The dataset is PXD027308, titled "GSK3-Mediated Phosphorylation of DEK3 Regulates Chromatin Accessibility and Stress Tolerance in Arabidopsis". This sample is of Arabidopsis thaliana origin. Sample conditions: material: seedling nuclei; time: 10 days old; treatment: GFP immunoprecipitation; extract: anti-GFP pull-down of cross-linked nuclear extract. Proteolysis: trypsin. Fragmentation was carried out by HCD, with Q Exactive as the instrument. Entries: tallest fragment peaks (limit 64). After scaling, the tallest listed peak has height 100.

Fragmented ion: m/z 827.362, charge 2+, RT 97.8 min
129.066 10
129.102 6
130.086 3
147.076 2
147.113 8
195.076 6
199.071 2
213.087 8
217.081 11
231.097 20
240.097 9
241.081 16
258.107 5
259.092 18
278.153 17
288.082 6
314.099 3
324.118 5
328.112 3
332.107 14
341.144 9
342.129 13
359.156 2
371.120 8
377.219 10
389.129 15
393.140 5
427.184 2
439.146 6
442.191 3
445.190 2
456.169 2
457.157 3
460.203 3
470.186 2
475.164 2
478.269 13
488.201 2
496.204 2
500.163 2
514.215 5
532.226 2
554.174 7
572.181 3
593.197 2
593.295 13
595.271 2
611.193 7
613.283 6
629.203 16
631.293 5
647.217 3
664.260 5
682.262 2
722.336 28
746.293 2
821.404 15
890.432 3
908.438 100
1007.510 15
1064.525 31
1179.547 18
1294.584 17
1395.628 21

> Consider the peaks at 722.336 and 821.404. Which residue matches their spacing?
Between the peaks lies a gap of 99.068, matching valine (V), for which the residue mass is 99.068.

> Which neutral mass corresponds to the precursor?
The neutral mass is 1652.709 Da, from (m/z − 1.00728) × 2.

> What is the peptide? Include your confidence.
EQ[+0.9840]TDDGVSVEDTVMK
P(correct): 0.90

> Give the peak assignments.
908.438 y8; 1064.525 y10; 722.336 y6; 1395.628 y13; 231.097 a2; 1179.547 y11; 259.092 b2; 1294.584 y12; 278.153 y2; 241.081 b2-H2O; 629.203 b6-H2O; 1007.510 y9; 389.129 internal TDDG; 821.404 y7; 332.107 internal TDD; 593.295 y5; 478.269 y4; 342.129 b3-H2O; 217.081 internal TD; 377.219 y3; 147.113 y1; 288.082 internal DDG; 129.102 y1-H2O; 130.086 y1-NH3; 890.432 y8-H2O; 314.099 internal TDD-H2O; 572.181 b5-H2O; 647.217 b6; 457.157 b4-H2O; 359.156 internal DGVS; 445.190 internal VEDT; 475.164 b4; 199.071 internal TD-H2O

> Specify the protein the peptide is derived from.
DEK domain-containing chromatin-associated protein 3 (DEK3, Q9SUA1), residues 113 to 127; number of other genes with the same peptide: 4.